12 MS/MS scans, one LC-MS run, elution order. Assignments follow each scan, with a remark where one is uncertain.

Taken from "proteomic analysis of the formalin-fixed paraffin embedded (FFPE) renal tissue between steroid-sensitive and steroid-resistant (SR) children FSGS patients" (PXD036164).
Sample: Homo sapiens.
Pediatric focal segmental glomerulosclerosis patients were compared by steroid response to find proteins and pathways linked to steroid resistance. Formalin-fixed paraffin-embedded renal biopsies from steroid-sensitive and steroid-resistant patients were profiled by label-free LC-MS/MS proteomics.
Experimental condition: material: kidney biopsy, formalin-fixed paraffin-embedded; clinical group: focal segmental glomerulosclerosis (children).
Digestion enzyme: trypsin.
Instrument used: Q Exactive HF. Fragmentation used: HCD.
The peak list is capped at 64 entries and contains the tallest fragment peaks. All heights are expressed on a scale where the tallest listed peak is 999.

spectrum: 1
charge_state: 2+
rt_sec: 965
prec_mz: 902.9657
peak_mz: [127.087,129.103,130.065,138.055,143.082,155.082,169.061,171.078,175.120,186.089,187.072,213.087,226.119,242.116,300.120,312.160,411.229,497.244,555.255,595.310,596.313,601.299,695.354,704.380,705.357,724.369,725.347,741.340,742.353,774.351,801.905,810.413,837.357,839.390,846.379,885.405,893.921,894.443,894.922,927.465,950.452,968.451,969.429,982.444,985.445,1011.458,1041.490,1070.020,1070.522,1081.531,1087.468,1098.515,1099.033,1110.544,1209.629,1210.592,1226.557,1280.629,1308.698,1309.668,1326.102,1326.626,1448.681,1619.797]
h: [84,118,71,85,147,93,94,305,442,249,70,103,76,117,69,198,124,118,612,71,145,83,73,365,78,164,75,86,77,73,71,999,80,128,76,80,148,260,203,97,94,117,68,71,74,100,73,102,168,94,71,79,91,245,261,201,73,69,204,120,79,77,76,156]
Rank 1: GQPDVVVK(+14.02)EDEEYKR (confidence 0.60) / GQPDVVVKE(+14.02)DEEYKR (confidence 0.30)
From protein: Acetyl-CoA acetyltransferase, mitochondrial (ACAT1, P24752)
Measured neutral mass: 1803.917 Da
Interpreted peaks for the first candidate: 175.120 y1; 595.310 y4; 724.369 y5; 839.390 y6; 968.451 y7; 1110.544 y8; 1209.629 y9; 1308.698 y10; 704.380 y11 2+; 1619.797 y13; 810.413 y13 2+; 186.089 b2; 497.244 b5; 596.313 b6; 1081.531 b10; 1210.592 b11; 801.905 y13-NH3 2+; 169.061 b2-NH3; 894.443 prec-NH3 2+; 213.087 internal-PD; 226.119 internal-QP; 312.160 internal-PDV; 411.229 internal-PDVV

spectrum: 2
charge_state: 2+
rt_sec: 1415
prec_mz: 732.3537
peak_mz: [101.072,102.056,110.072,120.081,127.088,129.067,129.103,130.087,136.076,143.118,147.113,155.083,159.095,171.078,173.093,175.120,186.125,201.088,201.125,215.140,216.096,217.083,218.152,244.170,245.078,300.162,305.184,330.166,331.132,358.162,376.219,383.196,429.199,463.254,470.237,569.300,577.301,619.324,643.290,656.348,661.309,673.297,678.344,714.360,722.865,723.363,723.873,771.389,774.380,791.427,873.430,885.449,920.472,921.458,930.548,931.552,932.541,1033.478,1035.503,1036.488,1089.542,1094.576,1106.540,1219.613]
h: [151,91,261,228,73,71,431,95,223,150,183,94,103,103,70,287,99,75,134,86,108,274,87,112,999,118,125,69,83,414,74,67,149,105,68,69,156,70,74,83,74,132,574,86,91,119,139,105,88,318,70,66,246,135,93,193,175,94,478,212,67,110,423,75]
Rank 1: none found
Measured neutral mass: 1462.693 Da

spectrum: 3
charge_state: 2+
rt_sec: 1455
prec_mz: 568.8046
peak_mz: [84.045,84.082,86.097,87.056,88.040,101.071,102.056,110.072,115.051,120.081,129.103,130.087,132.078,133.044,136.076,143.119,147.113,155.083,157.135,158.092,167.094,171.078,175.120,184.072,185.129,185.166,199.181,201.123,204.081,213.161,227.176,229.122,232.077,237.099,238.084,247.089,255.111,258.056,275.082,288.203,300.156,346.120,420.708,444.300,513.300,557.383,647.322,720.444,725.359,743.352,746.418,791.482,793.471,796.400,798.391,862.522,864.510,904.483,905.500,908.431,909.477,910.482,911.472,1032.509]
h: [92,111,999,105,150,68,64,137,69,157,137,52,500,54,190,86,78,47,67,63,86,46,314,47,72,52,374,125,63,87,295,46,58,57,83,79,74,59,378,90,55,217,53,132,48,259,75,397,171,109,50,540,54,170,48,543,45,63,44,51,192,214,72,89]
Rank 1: NC(+57.02)AAYLK(+27.99)LR (confidence 0.90)
Measured neutral mass: 1135.595 Da
Interpreted peaks: 175.120 y1; 288.203 y2; 444.300 y3; 557.383 y4; 720.444 y5; 791.482 y6; 862.522 y7; 275.082 b2; 346.120 b3; 158.092 y1-NH3; 258.056 b2-NH3; 87.056 a1; 247.089 a2; 204.081 internal-C(+57.02)A-CO; 232.077 internal-C(+57.02)A; 86.097 imm. L/I; 133.044 imm. C(cam); 136.076 imm. Y

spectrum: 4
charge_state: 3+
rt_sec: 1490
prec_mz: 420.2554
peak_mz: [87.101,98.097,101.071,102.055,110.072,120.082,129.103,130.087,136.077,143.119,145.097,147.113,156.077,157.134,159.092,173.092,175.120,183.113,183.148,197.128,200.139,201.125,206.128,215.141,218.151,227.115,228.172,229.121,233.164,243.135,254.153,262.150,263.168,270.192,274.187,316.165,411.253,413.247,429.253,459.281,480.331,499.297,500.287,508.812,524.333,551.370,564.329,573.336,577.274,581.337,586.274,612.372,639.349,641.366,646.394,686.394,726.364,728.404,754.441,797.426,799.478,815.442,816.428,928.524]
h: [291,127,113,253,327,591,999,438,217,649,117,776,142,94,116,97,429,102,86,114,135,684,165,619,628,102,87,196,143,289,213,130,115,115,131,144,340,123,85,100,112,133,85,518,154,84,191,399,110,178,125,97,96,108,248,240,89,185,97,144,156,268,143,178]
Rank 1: IEVEK(+14.02)PFAIAK (confidence 0.65) / IEVE(+14.02)KPFAIAK (confidence 0.20)
From protein: Peptidyl-prolyl cis-trans isomerase B (PPIB, P23284)
Measured neutral mass: 1257.744 Da
Interpreted peaks for the first candidate: 147.113 y1; 218.151 y2; 646.394 y6; 459.281 y8 2+; 508.812 y9 2+; 573.336 y10 2+; 243.135 b2; 928.524 b8; 129.103 y1-H2O; 130.087 y1-NH3; 200.139 y2-H2O; 201.125 y2-NH3; 564.329 y10-H2O 2+; 215.141 a2; 316.165 internal-PFA; 429.253 internal-PFAI; 500.287 internal-PFAIA; 102.055 imm. E; 120.082 imm. F

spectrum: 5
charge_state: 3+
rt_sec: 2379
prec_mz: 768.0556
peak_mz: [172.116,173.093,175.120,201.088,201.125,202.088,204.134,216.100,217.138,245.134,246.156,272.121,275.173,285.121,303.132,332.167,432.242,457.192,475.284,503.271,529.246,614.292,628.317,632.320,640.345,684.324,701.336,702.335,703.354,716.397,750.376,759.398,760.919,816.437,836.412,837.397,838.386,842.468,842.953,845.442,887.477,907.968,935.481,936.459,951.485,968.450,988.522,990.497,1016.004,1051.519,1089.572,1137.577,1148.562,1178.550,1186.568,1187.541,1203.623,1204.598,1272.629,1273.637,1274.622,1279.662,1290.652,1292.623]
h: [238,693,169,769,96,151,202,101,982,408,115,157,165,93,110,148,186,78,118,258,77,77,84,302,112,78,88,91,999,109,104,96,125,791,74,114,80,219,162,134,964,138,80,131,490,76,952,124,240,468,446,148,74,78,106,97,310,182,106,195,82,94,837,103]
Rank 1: AEAESMYQIK(+14.02)YEELQSLAGK (confidence 0.65) / AEAESMYQIKYEE(+14.02)LQSLAGK (confidence 0.10) / AEAESMYQIKYE(+14.02)ELQSLAGK (confidence 0.10)
From protein: Keratin, type II cytoskeletal 8 (KRT8, P05787)
Measured neutral mass: 2301.145 Da
Interpreted peaks for the first candidate: 204.134 y2; 275.173 y3; 475.284 y5; 1137.577 y10; 640.345 y11 2+; 760.919 y13 2+; 842.468 y14 2+; 907.968 y15 2+; 951.485 y16 2+; 1016.004 y17 2+; 1051.519 y18 2+; 201.088 b2; 272.121 b3; 173.093 a2

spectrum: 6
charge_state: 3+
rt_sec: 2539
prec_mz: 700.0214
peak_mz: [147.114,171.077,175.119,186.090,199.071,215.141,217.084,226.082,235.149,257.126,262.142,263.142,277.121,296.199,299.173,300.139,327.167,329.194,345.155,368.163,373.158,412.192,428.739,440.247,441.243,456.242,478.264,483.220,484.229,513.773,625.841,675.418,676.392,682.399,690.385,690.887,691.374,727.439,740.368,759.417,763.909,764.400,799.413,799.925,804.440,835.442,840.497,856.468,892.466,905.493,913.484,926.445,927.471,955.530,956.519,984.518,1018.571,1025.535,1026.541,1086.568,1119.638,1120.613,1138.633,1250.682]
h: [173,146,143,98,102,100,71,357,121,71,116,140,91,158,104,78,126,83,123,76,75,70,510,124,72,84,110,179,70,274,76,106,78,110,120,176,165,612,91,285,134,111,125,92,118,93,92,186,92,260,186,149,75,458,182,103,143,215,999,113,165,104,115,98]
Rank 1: ESVNAAFEMTLTEGSK(+14.02)LEK (confidence 0.30) / ESVNAAFEMTLTEGSKLE(+14.02)K (confidence 0.10)
Measured neutral mass: 2097.042 Da
Interpreted peaks for the first candidate: 147.114 y1; 675.418 y6; 804.440 y7; 905.493 y8; 1018.571 y9; 1119.638 y10; 1250.682 y11; 625.841 y11 2+; 763.909 y13 2+; 799.413 y14 2+; 217.084 b2; 329.194 y6-H2O 2+; 199.071 b2-H2O; 412.192 b4-H2O; 483.220 b5-H2O

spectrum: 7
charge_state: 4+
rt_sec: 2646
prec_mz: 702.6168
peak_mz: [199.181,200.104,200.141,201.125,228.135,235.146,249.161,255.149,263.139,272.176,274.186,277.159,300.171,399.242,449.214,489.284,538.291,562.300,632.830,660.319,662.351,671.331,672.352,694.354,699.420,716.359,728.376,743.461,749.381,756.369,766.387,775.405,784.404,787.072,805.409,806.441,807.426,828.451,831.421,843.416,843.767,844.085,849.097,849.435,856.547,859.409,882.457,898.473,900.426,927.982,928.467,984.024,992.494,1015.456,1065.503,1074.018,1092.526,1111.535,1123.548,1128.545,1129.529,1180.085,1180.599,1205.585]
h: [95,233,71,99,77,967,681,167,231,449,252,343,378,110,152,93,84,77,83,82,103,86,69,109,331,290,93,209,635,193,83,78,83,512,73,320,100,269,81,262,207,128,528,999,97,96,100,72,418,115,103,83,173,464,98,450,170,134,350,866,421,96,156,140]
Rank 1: YVWLVYEQDRPLK(+14.02)C(+57.02)DEPILSNR (confidence 0.65) / YVWLVYEQDRPLKC(+57.02)D(+14.02)EPILSNR (confidence 0.20)
Measured neutral mass: 2806.438 Da
Interpreted peaks for the first candidate: 489.284 y4; 699.420 y6; 828.451 y7; 728.376 y12 2+; 806.441 y13 2+; 927.982 y15 2+; 992.494 y16 2+; 1074.018 y17 2+; 716.359 y17 3+; 1123.548 y18 2+; 749.381 y18 3+; 1180.085 y19 2+; 787.072 y19 3+; 849.097 y20 3+; 263.139 b2; 449.214 b3; 562.300 b4; 1065.503 y17-NH3 2+; 235.146 a2; 849.435 y20 3+ M+1

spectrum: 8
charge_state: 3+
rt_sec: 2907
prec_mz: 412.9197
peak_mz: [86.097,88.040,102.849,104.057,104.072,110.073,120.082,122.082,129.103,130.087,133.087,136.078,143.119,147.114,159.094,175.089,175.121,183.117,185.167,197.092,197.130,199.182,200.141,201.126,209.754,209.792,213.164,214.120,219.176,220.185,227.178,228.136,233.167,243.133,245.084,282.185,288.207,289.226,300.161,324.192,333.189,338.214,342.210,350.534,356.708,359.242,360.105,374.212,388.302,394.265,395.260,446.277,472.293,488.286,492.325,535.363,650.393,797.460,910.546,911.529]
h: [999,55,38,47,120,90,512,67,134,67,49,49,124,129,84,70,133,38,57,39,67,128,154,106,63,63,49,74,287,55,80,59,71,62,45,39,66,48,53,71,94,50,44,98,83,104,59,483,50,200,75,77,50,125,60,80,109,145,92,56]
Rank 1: VNILFDFVK(+14.02)K (confidence 0.75)
Measured neutral mass: 1235.737 Da
Interpreted peaks: 147.114 y1; 289.226 y2; 535.363 y4; 650.393 y5; 797.460 y6; 910.546 y7; 214.120 b2; 129.103 y1-H2O; 130.087 y1-NH3; 197.092 b2-NH3; 86.097 imm. L/I; 88.040 imm. D; 120.082 imm. F

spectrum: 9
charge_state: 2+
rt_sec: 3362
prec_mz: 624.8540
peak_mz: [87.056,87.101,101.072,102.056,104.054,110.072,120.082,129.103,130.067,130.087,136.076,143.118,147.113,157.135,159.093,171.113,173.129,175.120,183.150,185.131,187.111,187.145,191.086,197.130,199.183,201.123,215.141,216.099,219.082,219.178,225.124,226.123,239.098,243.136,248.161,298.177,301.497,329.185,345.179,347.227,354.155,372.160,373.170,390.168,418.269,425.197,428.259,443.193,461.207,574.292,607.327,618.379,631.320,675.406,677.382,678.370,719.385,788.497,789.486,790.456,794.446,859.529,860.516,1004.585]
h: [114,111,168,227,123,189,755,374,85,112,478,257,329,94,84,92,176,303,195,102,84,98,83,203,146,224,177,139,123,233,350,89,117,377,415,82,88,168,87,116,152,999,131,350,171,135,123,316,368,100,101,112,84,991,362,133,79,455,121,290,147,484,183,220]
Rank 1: (+27.99)-TLM(+15.99)ALGSLAVTK (confidence 0.85)
From protein: Transgelin (TAGLN, Q01995)
Measured neutral mass: 1247.693 Da
Interpreted peaks: 147.113 y1; 248.161 y2; 347.227 y3; 418.269 y4; 618.379 y6; 675.406 y7; 788.497 y8; 859.529 y9; 243.136 b2; 390.168 b3; 461.207 b4; 574.292 b5; 631.320 b6; 129.103 y1-H2O; 130.087 y1-NH3; 225.124 b2-H2O; 372.160 b3-H2O; 443.193 b4-H2O; 102.056 a1; 215.141 a2; 143.118 internal-LG-CO; 157.135 internal-AL-CO; 171.113 internal-LG; 173.129 internal-SL-CO; 185.131 internal-AL; 191.086 internal-M(+15.99)A-CO; 201.123 internal-SL; 219.082 internal-M(+15.99)A; 329.185 internal-ALGS; 104.054 imm. M

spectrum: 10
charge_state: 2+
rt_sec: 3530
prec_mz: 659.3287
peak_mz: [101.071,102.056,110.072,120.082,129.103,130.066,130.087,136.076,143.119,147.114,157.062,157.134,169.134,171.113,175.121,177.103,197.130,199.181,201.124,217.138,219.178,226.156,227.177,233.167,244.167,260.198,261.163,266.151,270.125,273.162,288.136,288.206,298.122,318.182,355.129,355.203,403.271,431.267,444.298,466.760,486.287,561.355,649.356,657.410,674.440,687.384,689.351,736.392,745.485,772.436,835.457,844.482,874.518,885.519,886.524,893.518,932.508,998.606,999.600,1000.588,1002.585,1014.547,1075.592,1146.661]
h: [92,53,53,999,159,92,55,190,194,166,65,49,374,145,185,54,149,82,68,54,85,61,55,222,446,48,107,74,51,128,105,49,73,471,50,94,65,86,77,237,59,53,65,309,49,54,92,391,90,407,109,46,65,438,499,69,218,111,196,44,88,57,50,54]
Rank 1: C(+39.99)ELPVSYLEPK (confidence 0.70)
Measured neutral mass: 1316.643 Da
Interpreted peaks: 147.114 y1; 244.167 y2; 486.287 y4; 649.356 y5; 736.392 y6; 835.457 y7; 932.508 y8; 466.760 y8 2+; 129.103 y1-H2O; 130.087 y1-NH3; 226.156 y2-H2O; 355.203 y3-H2O; 689.351 internal-PVSYLE; 102.056 imm. E; 136.076 imm. Y

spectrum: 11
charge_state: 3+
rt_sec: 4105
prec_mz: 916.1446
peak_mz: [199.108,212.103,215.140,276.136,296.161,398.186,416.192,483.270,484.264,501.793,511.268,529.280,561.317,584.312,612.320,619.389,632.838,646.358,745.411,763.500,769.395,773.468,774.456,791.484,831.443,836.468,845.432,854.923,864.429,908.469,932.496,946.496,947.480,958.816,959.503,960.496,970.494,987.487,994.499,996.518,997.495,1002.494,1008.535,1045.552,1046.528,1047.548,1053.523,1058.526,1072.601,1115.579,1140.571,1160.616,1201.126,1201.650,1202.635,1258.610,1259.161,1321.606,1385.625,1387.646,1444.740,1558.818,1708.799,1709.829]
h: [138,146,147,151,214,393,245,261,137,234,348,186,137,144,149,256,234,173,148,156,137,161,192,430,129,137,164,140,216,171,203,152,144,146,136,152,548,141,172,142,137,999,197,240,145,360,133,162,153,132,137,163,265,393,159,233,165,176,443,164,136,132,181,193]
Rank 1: AGWTIITPPTPIIPDDH(+57.02)PLWM(+15.99)SSK (confidence 0.35)
Measured neutral mass: 2745.412 Da
Interpreted peaks: 864.429 y7; 1058.526 y8; 1385.625 y11; 854.923 y14 2+; 1002.494 y17 2+; 416.192 b4; 529.280 b5; 970.494 y17-CH4SO 2+; 398.186 b4-H2O; 511.268 b5-H2O; 296.161 internal-TPP

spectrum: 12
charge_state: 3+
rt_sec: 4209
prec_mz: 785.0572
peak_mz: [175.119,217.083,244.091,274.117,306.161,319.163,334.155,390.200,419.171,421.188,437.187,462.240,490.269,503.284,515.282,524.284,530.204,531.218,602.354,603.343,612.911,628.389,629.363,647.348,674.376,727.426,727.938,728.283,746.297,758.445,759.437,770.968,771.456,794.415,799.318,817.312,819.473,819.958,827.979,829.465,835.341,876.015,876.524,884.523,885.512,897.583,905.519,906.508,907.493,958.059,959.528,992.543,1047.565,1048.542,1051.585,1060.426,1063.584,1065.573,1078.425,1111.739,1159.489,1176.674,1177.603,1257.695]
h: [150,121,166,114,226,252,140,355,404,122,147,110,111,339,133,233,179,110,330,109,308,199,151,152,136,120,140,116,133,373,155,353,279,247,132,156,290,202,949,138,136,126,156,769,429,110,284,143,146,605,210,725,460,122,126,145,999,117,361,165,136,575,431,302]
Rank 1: ETTDTDTADQVIASFK(+27.99)VLAGDK (confidence 0.90)
From protein: Alpha-actinin-4 (ACTN4, O43707)
Measured neutral mass: 2352.150 Da
Interpreted peaks: 319.163 y3; 390.200 y4; 503.284 y5; 602.354 y6; 758.445 y7; 905.519 y8; 992.543 y9; 1063.584 y10; 1176.674 y11; 835.341 b8; 1078.425 b10; 629.363 y12-H2O 2+; 1159.489 b11-H2O; 462.240 internal-ASFK(+27.99); 490.269 internal-SFK(+27.99)V